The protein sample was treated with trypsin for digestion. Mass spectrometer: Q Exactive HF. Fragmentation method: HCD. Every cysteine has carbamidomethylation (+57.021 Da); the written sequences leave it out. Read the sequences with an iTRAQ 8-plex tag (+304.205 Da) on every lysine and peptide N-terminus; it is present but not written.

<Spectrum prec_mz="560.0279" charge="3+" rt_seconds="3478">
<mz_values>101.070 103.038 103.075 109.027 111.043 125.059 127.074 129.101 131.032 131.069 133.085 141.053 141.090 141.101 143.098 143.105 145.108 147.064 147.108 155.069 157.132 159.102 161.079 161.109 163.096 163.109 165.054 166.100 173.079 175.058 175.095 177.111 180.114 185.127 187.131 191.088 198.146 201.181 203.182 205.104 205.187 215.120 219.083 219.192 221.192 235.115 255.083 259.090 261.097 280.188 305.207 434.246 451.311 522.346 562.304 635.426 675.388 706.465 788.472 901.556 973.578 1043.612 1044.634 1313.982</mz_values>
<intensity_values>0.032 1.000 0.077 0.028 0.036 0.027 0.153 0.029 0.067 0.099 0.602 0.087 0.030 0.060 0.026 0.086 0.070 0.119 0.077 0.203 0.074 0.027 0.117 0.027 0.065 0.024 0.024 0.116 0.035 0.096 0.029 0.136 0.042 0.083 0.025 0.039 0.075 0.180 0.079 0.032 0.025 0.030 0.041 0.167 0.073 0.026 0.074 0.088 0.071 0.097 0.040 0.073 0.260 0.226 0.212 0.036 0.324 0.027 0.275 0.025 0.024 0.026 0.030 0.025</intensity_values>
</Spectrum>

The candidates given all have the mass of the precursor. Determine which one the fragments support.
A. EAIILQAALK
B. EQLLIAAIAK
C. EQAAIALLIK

B, namely EQLLIAAIAK.

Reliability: 99%
Identified fragments: 675.388 [b(3)], 788.472 [b(4)], 451.311 [y(1)], 522.346 [y(2)], 562.304 [b(2)], 434.246 [b(1)], 305.207 [intact tag], 635.426 [y(3)], 101.070 [Imm-Q], 706.465 [y(4)], 1043.612 [b(7)], 901.556 [b(5)]